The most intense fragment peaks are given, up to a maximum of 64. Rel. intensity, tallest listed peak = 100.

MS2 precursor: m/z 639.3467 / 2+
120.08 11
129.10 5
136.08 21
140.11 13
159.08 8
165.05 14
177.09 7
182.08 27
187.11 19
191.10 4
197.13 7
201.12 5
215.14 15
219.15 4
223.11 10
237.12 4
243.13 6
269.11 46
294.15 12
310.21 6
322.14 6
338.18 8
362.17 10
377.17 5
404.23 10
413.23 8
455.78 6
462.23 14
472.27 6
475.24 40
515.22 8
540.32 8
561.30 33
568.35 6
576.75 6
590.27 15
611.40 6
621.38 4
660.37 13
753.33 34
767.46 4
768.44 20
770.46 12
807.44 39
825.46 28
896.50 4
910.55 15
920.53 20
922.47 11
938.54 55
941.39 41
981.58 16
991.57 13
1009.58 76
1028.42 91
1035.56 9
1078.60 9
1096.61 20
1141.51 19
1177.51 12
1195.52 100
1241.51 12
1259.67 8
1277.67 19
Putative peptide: EIIRQQGLASY
Probability: 99%
Elemental formula: C56H92N16O18; Monoisotopic mass: 1276.6776 Da; Precursor mass error: +1.0 ppm; Bonds covered: 7 of 10; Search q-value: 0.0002; Order not fixed by the main ion series: E1-I2, R4-Q6
Peak identities: Imm-Y at 136.08; y1 at 182.08; a2 at 215.14; b2 at 243.13; y2 at 269.11; y3-18 at 322.14; b7-18^2+ at 404.23; b7^2+ at 413.23; b6 at 768.44; b7-18 at 807.44; b7 at 825.46; a8 at 910.55; b8-18 at 920.53; y8 at 922.47; b8 at 938.54; a9 at 981.58; b9-18 at 991.57; b9 at 1009.58; y9 at 1035.56; b10-18 at 1078.60; b10 at 1096.61

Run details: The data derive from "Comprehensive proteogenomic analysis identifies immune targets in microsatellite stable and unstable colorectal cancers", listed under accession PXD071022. Sample: Homo sapiens. Conditions of this sample: material: primary tumor tissue (colon); clinical group: colorectal adenocarcinoma; extract: HLA class I peptides (W6/32 immunoprecipitation). Keep in mind that nobody digested this sample with a protease before measuring it. Measurements were performed with Orbitrap Ascend as the instrument.